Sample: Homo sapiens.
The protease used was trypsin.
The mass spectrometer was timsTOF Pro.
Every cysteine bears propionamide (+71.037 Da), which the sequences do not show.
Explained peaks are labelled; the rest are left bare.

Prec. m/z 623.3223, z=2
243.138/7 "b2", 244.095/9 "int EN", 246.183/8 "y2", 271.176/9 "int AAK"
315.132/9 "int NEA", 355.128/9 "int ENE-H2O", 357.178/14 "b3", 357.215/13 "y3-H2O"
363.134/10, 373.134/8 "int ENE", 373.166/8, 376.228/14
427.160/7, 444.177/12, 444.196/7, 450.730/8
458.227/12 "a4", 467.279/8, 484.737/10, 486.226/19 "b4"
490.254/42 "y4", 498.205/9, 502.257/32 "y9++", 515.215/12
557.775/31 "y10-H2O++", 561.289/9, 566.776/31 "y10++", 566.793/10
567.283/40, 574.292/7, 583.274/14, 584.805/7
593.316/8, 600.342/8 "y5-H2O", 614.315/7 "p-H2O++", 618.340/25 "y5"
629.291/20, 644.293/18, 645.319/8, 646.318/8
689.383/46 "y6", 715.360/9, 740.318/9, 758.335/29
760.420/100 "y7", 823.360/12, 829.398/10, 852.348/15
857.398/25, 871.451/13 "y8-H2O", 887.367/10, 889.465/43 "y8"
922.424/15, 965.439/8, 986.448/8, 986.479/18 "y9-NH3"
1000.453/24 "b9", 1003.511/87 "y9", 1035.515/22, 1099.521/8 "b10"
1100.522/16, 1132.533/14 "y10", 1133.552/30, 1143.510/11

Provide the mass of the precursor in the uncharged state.
(m/z − 1.00728) × 2 = 1244.630 Da.

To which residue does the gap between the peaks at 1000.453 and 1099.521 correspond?
The match is valine (V): gap 99.068, residue mass 99.068.

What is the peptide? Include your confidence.
  IENEAAKDEVK | 99%

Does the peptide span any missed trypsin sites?
The count is 1, after K7.

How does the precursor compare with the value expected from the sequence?
From the calculated m/z, 623.3197, an error of +4.2 ppm follows.

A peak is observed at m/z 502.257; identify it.
The signal at m/z 502.257 is annotated y9++: the last 9 residues (NEAAKDEVK), charge 2+.